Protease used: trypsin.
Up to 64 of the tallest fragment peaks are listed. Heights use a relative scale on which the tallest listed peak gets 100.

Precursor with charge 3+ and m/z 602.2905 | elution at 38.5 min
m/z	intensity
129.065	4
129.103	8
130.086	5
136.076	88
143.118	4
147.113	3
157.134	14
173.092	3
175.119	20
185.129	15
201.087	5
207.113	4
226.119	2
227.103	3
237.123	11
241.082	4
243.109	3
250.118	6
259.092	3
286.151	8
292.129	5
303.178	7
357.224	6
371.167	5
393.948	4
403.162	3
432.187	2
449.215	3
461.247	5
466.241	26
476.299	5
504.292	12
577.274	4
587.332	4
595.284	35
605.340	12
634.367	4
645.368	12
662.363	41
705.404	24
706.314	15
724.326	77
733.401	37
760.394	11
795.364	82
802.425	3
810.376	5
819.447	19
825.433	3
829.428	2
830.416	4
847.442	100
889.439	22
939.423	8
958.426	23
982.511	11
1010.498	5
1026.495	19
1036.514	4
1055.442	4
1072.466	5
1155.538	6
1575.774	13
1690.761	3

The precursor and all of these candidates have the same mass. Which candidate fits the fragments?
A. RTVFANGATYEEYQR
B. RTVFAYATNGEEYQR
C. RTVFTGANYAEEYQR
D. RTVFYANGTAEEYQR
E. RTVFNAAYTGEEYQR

RTVFTGANYAEEYQR, candidate C. Matched b and y ions: 7 for A, 7 for B, 15 for C, 9 for D and 7 for E.

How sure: 99%
Peak identities:
ion	m/z
y1	175.119
y2	303.178
y3	466.241
y4	595.284
y5	724.326
y6	795.364
y7	958.426
y8	1072.466
b3	357.224
b4	504.292
b5	605.340
b6	662.363
b7	733.401
b8	847.442
b9	1010.498
y2-NH3	286.151
y3-NH3	449.215
y4-H2O	577.274
y5-H2O	706.314
y8-NH3	1055.442
b5-H2O	587.332
b8-H2O	829.428
b8-NH3	830.416
a4	476.299
a6	634.367
a7	705.404
a8	819.447
a9	982.511
int. GA	129.065
int. AE-CO	173.092
int. AE	201.087
int. EE-H2O	241.082
int. GAN	243.109
int. EE	259.092
int. YQ	292.129
Imm-Y	136.076